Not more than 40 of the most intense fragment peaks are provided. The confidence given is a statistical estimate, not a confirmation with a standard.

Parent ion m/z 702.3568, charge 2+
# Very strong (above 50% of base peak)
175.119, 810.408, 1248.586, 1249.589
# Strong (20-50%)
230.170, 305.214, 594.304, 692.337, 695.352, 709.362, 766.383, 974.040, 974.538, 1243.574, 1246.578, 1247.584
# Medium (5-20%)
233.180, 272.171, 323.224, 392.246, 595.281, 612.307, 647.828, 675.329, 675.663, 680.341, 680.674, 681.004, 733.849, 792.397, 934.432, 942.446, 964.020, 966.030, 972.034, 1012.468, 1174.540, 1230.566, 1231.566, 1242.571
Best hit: [TMTpro]-SSDTPPPGGER
Certainty: secure, 99%
PTMs: a TMTpro tag on the N-terminus; Formula: C52[13C]7H95N15[15N]2O22; Theoretical neutral mass: 1402.7013 Da; Error: -1.6 ppm; Share of listed intensity explained: 39%; Bonds covered: 5 of 10; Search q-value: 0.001; From protein: Lysyl oxidase homolog 1 (LOXL1, Q08397); Position in protein: 336-346; Protein's organism: Homo sapiens
Identified fragments: [(175.119, "y1"), (305.214, "whole tag"), (392.246, "b1"), (594.304, "b3"), (595.281, "y6-NH3"), (612.307, "y6"), (692.337, "y7-NH3"), (695.352, "b4"), (709.362, "y7"), (792.397, "b5"), (810.408, "y8"), (1012.468, "y10")]

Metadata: In terms of species, the sample is from Homo sapiens. Proteins were cut into peptides with trypsin. Precursors were fragmented using HCD; instrument: Orbitrap Exploris 480.